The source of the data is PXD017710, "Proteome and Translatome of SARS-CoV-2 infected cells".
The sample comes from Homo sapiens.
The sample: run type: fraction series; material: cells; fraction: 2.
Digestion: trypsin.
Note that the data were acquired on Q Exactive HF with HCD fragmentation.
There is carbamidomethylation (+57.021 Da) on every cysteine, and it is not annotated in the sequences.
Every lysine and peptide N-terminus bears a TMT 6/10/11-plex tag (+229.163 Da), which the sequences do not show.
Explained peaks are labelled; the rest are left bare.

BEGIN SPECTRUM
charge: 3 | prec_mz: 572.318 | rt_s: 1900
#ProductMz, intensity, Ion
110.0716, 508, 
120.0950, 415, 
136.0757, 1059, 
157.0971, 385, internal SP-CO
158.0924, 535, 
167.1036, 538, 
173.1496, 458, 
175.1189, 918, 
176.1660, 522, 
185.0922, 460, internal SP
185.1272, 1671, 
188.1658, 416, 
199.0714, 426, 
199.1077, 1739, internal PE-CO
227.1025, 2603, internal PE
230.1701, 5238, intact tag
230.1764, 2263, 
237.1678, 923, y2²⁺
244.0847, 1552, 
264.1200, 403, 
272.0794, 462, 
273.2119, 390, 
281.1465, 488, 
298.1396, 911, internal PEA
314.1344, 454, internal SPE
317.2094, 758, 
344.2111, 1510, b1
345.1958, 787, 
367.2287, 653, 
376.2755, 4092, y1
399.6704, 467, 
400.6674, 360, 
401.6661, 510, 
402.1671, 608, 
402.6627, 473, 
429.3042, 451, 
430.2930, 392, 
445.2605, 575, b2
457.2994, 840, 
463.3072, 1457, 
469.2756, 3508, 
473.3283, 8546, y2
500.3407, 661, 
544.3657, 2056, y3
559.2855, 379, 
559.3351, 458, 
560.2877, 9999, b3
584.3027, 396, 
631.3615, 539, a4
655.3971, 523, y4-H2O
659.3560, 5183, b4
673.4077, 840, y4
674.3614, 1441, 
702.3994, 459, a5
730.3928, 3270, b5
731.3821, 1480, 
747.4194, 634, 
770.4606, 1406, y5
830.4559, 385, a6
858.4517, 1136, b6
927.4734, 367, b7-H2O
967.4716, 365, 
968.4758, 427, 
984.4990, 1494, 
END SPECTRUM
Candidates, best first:
1) NTDVAQSPEAPK | high
Formula: C68[13C]8H125N17[15N]2O25 | Theoretical neutral mass: 1713.9303 Da | Share of listed intensity explained: 63% | Protein match: Ribosome-binding protein 1 (RRBP1, Q9P2E9) | Protein's organism: Homo sapiens | Neutral mass: 1713.932 Da | Residues whose order the peaks leave open: none